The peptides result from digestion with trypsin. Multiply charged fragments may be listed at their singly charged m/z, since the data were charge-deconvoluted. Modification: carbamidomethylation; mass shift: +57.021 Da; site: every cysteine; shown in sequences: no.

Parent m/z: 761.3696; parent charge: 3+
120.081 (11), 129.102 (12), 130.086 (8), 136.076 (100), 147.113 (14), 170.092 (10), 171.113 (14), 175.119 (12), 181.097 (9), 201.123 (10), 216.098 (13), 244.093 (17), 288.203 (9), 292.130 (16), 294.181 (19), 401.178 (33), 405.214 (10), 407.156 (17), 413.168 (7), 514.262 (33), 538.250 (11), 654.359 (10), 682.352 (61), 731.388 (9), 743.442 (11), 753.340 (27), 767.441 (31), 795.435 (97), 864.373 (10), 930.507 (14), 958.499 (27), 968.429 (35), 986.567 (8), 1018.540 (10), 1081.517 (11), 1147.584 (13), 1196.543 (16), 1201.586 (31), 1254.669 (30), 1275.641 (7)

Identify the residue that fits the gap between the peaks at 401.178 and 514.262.
Between the peaks lies a gap of 113.084, matching leucine or isoleucine (L/I), for which the residue mass is 113.084.

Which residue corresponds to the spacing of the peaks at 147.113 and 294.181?
Spacing 147.068 -> phenylalanine (F), residue mass 147.068.

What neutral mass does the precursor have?
2281.087 Da, i.e. (m/z − 1.00728) × 3.

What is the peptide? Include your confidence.
1) REDIPALYQDLSQSQDEFK | 99%

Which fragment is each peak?
147.113  y(1)
294.181  y(2)
538.250  y(4)
753.340  y(6)
968.429  y(8)
1081.517  y(9)
1196.543  y(10)
401.178  b(3)
514.262  b(4)
682.352  b(6)
795.435  b(7)
958.499  b(8)
1201.586  b(10)
129.102  y(1)-H2O
130.086  y(1)-NH3
405.214  y(3)-H2O
864.373  y(7)-NH3
654.359  a(6)
767.441  a(7)
930.507  a(8)
201.123  internal LS
216.098  internal SQ
244.093  internal QD
292.130  internal YQ
407.156  internal YQD
120.081  imm. F
136.076  imm. Y

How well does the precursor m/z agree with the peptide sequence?
Computed m/z 761.3694, giving +0.3 ppm error.

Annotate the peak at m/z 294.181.
m/z 294.181 represents y(2), namely the last 2 residues (FK), charge 1+.

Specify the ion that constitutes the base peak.
m/z 136.076 is identified as imm. Y, representing the immonium ion of tyrosine.